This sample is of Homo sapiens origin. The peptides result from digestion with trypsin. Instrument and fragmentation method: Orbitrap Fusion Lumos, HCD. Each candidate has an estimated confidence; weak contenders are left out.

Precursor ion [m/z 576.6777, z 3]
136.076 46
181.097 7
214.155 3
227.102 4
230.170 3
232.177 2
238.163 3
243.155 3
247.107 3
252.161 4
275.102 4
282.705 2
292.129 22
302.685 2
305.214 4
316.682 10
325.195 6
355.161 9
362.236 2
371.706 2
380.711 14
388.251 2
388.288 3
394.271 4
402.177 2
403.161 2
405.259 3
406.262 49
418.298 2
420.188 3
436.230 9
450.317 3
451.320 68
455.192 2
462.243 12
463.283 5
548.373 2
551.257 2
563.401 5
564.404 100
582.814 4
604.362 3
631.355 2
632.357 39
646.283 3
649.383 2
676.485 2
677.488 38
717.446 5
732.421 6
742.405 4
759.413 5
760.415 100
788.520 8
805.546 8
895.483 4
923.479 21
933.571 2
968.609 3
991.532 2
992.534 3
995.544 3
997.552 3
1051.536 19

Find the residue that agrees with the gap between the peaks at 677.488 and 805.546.
Observed difference: 128.058. Matching residue: glutamine (Q). Residue mass: 128.059.

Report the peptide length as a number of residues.
The peptide has 9 residues.

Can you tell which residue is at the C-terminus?
Lysine, written K.

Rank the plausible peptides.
{"(tmtpro)-TPEQYQILK(tmtpro)": "confident, 99%"}

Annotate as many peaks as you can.
- 136.08: immonium Y
- 227.10: internal-PE
- 282.71: y2^2
- 292.13: internal-QY
- 305.21: cleaved tag
- 355.16: internal-PEQ
- 406.26: b1
- 420.19: internal-QYQ
- 451.32: y1
- 564.40: y2
- 604.36: a3
- 632.36: b3
- 646.28: internal-PEQYQ
- 677.49: y3
- 732.42: a4
- 742.41: b4-H2O
- 760.42: b4
- 788.52: y4-NH3
- 805.55: y4
- 895.48: a5
- 923.48: b5
- 968.61: y5
- 1051.54: b6